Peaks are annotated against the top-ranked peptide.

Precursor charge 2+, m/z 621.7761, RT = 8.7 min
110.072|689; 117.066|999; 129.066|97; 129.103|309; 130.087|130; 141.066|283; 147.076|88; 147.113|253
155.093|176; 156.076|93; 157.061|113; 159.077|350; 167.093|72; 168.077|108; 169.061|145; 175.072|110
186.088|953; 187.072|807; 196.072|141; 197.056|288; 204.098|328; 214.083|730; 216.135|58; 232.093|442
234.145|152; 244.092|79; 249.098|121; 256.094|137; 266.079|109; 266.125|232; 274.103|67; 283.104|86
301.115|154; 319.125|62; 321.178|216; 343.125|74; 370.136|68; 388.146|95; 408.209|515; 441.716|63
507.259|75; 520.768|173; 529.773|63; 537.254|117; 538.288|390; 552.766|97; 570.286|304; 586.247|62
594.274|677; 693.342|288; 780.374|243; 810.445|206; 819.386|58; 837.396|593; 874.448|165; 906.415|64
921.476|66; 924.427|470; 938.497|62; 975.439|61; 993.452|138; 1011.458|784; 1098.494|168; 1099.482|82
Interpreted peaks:
  117.066 a1
  187.072 internal GE
  1011.458 y11
  214.083 b2-18
  594.274 y6
  837.396 y9
  408.209 y4
  924.427 y10
  232.093 b2
  159.077 internal GE-28
  204.098 a2
  129.103 y1-18
  693.342 y7
  147.113 y1
  780.374 y8
  321.178 y3
  1098.494 y12
  301.115 b3-18
  234.145 y2
  169.061 internal GE-18
  993.452 y11-18
  256.094 internal GES-18
  130.087 y1-17
  537.254 y5
  157.061 internal SS-18
  175.072 internal SS
  388.146 b4-18
  147.076 internal SS-28
  274.103 internal GES
  906.415 y10-18
  319.125 b3
  819.386 y9-18
  216.135 y2-18
Likeliest peptide: (+57.02)-SSSSGSVGESSSK
Match confidence: fairly confident
Molecular formula: C46H79N15O25
Theoretical neutral mass: 1241.5372 Da
Error: +0.4 ppm
Protein match: Keratin, type I cytoskeletal 10 (KRT10, P13645)
Location: 568-580
Protein's organism: Homo sapiens
Order taken from the database: none

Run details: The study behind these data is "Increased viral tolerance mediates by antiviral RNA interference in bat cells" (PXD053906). The sample material stems from Pteropus alecto. Experimental condition: strain: PaKi (bat kidney cell line); material: cell lysate immunoprecipitate; treatment: Sindbis virus (SINV-GFP) infection; dose: MOI 0.5; time: 24 h post infection; extract: J2 anti-dsRNA antibody pull-down. Protease: trypsin. Acquisition details: instrument Q Exactive HF, fragmentation HCD.